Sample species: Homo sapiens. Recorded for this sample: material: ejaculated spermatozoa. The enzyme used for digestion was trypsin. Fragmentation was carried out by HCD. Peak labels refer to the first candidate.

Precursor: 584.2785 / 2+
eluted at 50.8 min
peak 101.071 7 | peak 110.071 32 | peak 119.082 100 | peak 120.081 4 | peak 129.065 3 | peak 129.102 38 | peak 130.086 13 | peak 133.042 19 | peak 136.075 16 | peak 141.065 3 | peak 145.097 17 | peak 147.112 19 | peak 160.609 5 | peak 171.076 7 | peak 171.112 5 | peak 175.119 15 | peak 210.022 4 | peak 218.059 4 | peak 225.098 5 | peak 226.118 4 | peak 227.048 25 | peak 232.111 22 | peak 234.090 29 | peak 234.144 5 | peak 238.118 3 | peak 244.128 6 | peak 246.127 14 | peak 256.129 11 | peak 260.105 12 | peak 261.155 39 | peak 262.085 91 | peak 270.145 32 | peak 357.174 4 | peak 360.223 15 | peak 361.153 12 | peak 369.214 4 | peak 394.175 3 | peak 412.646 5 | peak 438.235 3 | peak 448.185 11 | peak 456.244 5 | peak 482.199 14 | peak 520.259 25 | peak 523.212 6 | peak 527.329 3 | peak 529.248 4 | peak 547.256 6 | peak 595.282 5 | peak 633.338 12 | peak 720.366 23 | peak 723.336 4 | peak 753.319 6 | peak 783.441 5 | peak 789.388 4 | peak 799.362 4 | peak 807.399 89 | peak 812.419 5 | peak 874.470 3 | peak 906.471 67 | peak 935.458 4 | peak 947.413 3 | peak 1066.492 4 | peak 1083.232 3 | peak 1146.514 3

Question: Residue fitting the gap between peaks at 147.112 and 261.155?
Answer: The gap is 114.043, which matches asparagine (N), residue mass 114.043.

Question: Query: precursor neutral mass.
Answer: The m/z less the proton mass (1.00728), all multiplied by 2, is 1166.542 Da.

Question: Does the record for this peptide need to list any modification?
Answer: Yes: carbamidomethylation on C2 and carbamidomethylation on C7.

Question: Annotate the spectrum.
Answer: 129.102 -> y1-H2O, 130.086 -> y1-NH3, 133.042 -> immonium C(cam), 147.112 -> y1, 232.111 -> C[Carbamidomethyl]V-CO internal, 234.090 -> a2, 244.128 -> y2-NH3, 260.105 -> C[Carbamidomethyl]V internal, 261.155 -> y2, 262.085 -> b2, 360.223 -> y3, 361.153 -> b3, 448.185 -> b4, 520.259 -> y4, 633.338 -> y5, 720.366 -> y6, 789.388 -> y7-H2O, 807.399 -> y7, 906.471 -> y8, 1066.492 -> y9

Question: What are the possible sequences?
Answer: TC[Carbamidomethyl]VSSLC[Carbamidomethyl]VNK (confidence 99%)
Probably co-isolated: HSAGELQQM[Oxidation]MVEC[Carbamidomethyl]SK (3+), giving 225.098 -> b2, 234.144 -> y2, 394.175 -> y3, 482.199 -> b5, 595.282 -> b6, 723.336 -> b7